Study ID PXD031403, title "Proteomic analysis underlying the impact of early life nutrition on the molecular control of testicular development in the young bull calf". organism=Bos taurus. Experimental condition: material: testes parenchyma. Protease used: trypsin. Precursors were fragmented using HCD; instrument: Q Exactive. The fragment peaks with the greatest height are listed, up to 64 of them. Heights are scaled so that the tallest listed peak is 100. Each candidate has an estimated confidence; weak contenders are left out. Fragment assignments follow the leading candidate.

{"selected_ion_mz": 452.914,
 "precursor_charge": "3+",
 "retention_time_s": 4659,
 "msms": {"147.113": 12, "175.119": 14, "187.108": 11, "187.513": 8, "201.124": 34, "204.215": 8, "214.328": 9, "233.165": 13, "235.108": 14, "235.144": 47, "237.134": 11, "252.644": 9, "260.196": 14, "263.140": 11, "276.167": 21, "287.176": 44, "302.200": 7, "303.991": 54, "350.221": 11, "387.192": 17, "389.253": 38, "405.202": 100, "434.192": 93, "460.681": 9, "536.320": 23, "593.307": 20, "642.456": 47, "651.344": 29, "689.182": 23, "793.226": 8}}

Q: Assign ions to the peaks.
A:
175.119	y1
276.167	y2
389.253	y3
536.320	y4
651.344	y5
237.134	b2
350.221	b3
593.307	b6

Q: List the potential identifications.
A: VHIADGLDFITR (firm, 99%)